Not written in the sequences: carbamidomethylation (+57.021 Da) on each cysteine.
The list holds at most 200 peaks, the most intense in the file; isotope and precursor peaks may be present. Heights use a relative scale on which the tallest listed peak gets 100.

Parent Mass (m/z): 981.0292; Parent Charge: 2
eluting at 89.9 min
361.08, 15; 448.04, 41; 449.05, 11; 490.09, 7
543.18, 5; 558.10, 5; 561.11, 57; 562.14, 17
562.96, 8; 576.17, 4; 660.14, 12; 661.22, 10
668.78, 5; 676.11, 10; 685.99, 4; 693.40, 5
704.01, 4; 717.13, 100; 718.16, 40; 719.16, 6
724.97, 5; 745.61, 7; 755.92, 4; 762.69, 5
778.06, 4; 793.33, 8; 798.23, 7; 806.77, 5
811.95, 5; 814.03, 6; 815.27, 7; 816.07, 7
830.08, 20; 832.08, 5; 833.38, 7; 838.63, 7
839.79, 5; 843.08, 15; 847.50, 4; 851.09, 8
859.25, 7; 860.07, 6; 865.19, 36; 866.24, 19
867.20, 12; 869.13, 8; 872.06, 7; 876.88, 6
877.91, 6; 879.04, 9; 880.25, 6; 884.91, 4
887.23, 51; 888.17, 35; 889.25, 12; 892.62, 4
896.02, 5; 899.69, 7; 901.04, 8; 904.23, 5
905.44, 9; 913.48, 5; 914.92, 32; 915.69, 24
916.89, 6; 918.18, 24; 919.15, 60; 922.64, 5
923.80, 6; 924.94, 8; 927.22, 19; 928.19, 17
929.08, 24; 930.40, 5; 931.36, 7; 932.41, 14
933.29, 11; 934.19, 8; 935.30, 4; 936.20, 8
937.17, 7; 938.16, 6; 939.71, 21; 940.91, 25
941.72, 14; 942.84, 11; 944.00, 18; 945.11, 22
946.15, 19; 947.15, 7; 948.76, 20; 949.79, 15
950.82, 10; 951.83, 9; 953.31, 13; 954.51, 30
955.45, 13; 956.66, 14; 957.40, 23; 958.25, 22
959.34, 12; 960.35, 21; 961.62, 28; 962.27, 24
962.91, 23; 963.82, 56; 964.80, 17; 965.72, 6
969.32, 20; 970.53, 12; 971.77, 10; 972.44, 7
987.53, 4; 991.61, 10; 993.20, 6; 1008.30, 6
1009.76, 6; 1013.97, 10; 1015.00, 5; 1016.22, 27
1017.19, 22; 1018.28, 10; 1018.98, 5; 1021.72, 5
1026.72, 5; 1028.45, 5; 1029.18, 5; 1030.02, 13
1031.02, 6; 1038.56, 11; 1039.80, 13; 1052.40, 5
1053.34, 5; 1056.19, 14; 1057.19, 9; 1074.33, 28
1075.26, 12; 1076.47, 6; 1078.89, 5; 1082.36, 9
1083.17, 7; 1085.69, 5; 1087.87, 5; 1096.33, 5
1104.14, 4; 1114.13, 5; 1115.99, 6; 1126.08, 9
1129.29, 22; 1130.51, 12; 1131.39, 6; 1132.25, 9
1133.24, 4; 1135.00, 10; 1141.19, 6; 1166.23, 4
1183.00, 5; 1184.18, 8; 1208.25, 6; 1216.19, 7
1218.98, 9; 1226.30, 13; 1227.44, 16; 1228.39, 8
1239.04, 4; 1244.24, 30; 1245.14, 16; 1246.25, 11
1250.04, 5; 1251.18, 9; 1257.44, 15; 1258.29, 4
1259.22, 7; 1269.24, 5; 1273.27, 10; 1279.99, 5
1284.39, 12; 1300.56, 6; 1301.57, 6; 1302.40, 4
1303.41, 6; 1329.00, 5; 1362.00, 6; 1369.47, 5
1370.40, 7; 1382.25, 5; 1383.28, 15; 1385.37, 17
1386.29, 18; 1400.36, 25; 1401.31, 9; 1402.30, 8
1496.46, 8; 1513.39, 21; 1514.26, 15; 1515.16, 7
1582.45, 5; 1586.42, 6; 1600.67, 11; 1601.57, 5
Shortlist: {"EFVSLQQLEGLGVLSWR": 0.99}
Modified residues: none; Molecular formula: C90H141N23O26; Monoisotopic mass: 1960.0418 Da; Error: +1.0 ppm; Cleavages seen: 11 of 16; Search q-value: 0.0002; Observed mass: 1960.044 Da; Order taken from the database: E1-L5, W16-R17
Fragment annotation: y2 361.08, y3 448.04, y3 isotope 449.05, b5-H2O 558.10, y4 561.11, y4 isotope 562.14, b5 576.17, y5 660.14, a6 676.11, b6 704.01, y6 717.13, y6 isotope 718.16, b7-NH3 815.27, y7 830.08, b7 832.08, y8 887.23, y8 isotope 888.17, b8-H2O 927.22, b8 945.11, y9 1016.22, y9 isotope 1017.19, b9-H2O 1056.19, b9-H2O isotope 1057.19, b9 1074.33, b9 isotope 1075.26, y10 1129.29, b11-H2O 1226.30, b11-NH3 1227.44, b11-NH3 isotope 1228.39, b11 1244.24, b11 isotope 1245.14, y11 1257.44, y11 isotope 1258.29, b12-NH3 1284.39, b12 1301.57, b12 isotope 1302.40, y12 1385.37, y12 isotope 1386.29, b13 1400.36, b13 isotope 1401.31, b14-NH3 1496.46, b14 1513.39, b14 isotope 1514.26, b15 1600.67, b15 isotope 1601.57

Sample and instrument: Digested with trypsin. Fragmentation | CID. MS2 resolution: low (0.5 m/z tolerance).